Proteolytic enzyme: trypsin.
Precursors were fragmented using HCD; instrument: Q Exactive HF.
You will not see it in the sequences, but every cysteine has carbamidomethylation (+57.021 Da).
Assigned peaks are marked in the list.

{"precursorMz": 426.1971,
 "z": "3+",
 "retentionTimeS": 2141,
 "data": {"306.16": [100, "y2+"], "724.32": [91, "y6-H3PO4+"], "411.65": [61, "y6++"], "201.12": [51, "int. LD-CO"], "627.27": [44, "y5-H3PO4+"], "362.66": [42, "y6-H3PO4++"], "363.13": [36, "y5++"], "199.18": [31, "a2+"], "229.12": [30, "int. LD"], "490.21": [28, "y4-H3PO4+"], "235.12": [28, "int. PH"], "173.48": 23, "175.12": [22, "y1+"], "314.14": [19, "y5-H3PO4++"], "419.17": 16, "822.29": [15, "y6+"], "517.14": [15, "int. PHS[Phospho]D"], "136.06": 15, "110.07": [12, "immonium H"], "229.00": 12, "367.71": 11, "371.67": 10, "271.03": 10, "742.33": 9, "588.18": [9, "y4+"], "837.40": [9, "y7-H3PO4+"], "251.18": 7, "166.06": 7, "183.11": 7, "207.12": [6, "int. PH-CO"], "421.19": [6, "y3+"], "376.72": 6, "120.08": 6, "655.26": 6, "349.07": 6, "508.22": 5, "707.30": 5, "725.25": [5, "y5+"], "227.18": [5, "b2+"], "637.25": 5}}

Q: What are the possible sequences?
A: ILDLPHS[Phospho]DMR
Estimated probability: 99%

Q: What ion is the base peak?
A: That peak, m/z 306.16, is y2+: the last 2 residues (MR), charge 1+.

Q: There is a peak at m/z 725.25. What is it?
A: The ion y5+ gives the peak at m/z 725.25; it corresponds to the last 5 residues (HSDMR), charge 1+.

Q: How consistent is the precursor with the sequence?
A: Theoretical m/z = 426.1967, thus error = +0.9 ppm.

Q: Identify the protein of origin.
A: Glyceraldehyde-3-phosphate dehydrogenase (gap, T0BM94), residues 188 to 197.